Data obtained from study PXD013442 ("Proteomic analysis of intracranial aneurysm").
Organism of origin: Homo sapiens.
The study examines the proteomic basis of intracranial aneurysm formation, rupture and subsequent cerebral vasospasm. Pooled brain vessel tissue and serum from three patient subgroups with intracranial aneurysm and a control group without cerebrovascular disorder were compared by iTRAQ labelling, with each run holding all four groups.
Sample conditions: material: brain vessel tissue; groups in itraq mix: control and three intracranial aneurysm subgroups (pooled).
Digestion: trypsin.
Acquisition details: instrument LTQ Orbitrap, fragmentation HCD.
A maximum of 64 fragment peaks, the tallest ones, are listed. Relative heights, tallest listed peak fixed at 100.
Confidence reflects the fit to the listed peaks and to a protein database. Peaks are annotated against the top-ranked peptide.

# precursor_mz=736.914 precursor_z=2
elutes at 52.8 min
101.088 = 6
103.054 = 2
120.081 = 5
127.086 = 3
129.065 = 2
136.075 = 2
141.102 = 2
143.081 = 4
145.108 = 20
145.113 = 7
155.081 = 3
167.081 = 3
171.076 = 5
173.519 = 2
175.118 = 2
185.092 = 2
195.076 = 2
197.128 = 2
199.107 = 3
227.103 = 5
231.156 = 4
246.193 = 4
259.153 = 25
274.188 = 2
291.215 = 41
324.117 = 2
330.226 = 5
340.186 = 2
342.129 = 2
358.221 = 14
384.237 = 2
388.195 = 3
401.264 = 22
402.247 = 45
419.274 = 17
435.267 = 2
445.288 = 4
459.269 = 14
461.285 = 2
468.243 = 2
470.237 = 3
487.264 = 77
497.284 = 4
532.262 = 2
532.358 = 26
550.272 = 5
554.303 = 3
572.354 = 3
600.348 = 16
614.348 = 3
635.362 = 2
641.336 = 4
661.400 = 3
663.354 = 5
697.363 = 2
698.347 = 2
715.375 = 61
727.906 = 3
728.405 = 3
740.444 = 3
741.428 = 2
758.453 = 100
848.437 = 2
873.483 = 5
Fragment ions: 291.215 = y1+ +K[iTRAQ4plex], 419.274 = y2+ +Q, 532.358 = y3+ +I, 661.400 = y4+ +E, 758.453 = y5+ +P, 873.483 = y6+ +D, 259.153 = b1+ +[iTRAQ4plex]-N, 358.221 = b2+ +V, 487.264 = b3+ +E, 600.348 = b4+ +I, 715.375 = b5+ +D, 274.188 = y1-NH3+, 401.264 = y2-H2O+, 402.247 = y2-NH3+, 740.444 = y5-H2O+, 741.428 = y5-NH3+, 470.237 = b3-NH3+, 697.363 = b5-H2O+, 698.347 = b5-NH3+, 231.156 = a1+, 330.226 = a2+, 459.269 = a3+, 572.354 = a4+, 727.906 = p-H2O++, 728.405 = p-NH3++, 199.107 = int. PE-CO, 227.103 = int. PE, 324.117 = int. DPE-H2O, 340.186 = int. PEI, 342.129 = int. DPE, 468.243 = int. PEIQ, 145.108 = cleaved tag
Call: [iTRAQ4plex]-NVEIDPEIQK[iTRAQ4plex] (prob. 99%)
PTMs: an iTRAQ 4-plex tag on the N-terminus and an iTRAQ 4-plex tag on K10 | Formula: C59[13C]6H109N15[15N]2O21 | Monoisotopic mass: 1471.8126 Da | Explained intensity: 84% | Bond coverage: 9 of 9 | Precursor neutral mass: 1471.813 Da | Order not fixed by the main ion series: none